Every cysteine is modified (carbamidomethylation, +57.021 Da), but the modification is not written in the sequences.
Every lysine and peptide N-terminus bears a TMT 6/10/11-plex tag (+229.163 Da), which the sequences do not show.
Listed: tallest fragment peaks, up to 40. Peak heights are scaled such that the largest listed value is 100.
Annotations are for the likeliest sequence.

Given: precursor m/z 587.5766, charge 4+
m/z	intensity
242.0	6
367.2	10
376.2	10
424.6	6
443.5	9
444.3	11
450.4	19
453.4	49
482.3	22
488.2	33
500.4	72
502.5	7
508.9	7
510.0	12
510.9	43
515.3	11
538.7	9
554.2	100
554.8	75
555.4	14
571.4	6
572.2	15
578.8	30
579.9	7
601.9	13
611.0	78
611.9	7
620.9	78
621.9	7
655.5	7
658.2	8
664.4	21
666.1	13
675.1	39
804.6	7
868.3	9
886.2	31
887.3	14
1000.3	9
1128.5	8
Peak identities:
  376.2 y1
  367.2 y2++
  424.6 y3++
  453.4 y4++
  510.9 y5++
  554.2 y6++
  611.0 y7++
  675.1 y8++
  450.4 y8+++
  488.2 y9+++
  510.0 b2
  886.2 b5
  620.9 b8++
  664.4 b9++
  601.9 y7-H2O++
  868.3 b5-H2O
  515.3 b7-H3PO4++
  555.4 b7-H2O++
  572.2 b8-H3PO4++
  887.3 b5 M+1
Candidates: {"LS(+79.97)QTFLQLSDGDKK": "80%", "LSQT(+79.97)FLQLSDGDKK": "15%"}
Protein: Dedicator of cytokinesis protein 2 (DOCK2, Q92608); Residues: 1783-1796; Species: Homo sapiens; Precursor neutral mass: 2346.277 Da

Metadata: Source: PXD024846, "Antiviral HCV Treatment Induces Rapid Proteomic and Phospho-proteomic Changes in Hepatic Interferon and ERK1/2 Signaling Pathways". The sample originates from Homo sapiens. Experimental condition: material: liver biopsy; clinical group: chronic hepatitis C virus infection; treatment: before and after direct-acting antiviral therapy mixed in TMT plex. The peptides were measured on Orbitrap Fusion. Expect fragment mass errors of up to 0.5 m/z.